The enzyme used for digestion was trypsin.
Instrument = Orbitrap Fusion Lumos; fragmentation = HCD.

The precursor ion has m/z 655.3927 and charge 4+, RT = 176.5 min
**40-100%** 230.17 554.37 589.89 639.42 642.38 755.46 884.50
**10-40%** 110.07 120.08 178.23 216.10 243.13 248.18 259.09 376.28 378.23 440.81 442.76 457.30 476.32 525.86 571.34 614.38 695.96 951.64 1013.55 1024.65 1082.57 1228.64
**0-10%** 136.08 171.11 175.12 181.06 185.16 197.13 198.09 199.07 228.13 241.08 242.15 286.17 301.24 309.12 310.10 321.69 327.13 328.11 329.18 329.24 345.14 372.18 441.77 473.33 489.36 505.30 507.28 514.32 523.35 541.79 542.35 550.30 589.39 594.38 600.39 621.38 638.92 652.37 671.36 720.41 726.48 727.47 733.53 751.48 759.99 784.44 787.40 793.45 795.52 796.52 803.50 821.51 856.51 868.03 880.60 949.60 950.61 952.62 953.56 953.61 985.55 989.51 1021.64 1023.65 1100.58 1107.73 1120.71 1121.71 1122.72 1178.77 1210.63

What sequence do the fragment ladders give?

The uncharged mass of the precursor at m/z 655.3927 (4+) is 2617.542 Da.

Series: y; read from: C-terminus; start: water plus a proton (19.018):
y1 376.28: +357.26 = K(+229.16)
y2 733.53: +357.25 = K(+229.16)
y3 880.60: +147.07 = F
y4 951.64: +71.04 = A
y? 1107.73: +156.09 = a gap that fits R, or G + V (order open)
y? 1178.77: +71.04 = A
Going from the last y ion to the whole peptide (MH+): 1439.78 = residues not identified by this step

b series | from N-terminus | start H+ (1.007):
b1 329.24: +328.23 = V with the terminal +229.16
b2 457.30: +128.06 = Q
b3 514.32: +57.02 = G
b4 571.34: +57.02 = G
b5 642.38: +71.04 = A
b6 755.46: +113.08 = L/I
b7 884.50: +129.04 = E
b8 1013.55: +129.05 = E
b9 1100.58: +87.03 = S
b10 1228.64: +128.06 = Q

The complement of y 1178.77 lies 212.15 from b 1228.64: a gap that fits L/I + V (order open)

Sequence with mass gaps: (tmt)-VQGGALEESQ{212.15}A{156.09}AFK(tmt)K(tmt). Mass does not tell L from I, so L stands for either.

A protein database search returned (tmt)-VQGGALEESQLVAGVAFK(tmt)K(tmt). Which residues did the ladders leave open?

212.15 = LV (calculated 212.152)
156.09 = GV (calculated 156.090)
Whole peptide: calculated 2617.541 Da, measured 2617.542.

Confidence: 99%
Peaks accounted for:
ion	m/z
imm F	120.08
int. VA	171.11
int. SQ-H2O	198.09
int. SQ	216.10
int. VAG	228.13
tag ion	230.17
int. EE-H2O	241.08
int. QL	242.15
int. LE	243.13
int. EE	259.09
a1	301.24
int. ESQ-H2O	327.13
int. SQL	329.18
b1	329.24
int. ESQ	345.14
int. LEE	372.18
y1	376.28
y3²⁺	440.81
b2	457.30
y4²⁺	476.32
b3	514.32
y5²⁺	525.86
y6²⁺	554.37
b4	571.34
y7²⁺	589.89
a5	614.38
y8²⁺	639.42
b5	642.38
y9²⁺	695.96
a6	727.47
y2	733.53
y10-NH3²⁺	751.48
b6	755.46
y10²⁺	759.99
y11²⁺	803.50
a7	856.51
y12²⁺	868.03
y3	880.60
b7	884.50
y4	951.64
a8	985.55
b8	1013.55
b9-H2O	1082.57
b9	1100.58
y6	1107.73
y7	1178.77
b10-H2O	1210.63
b10	1228.64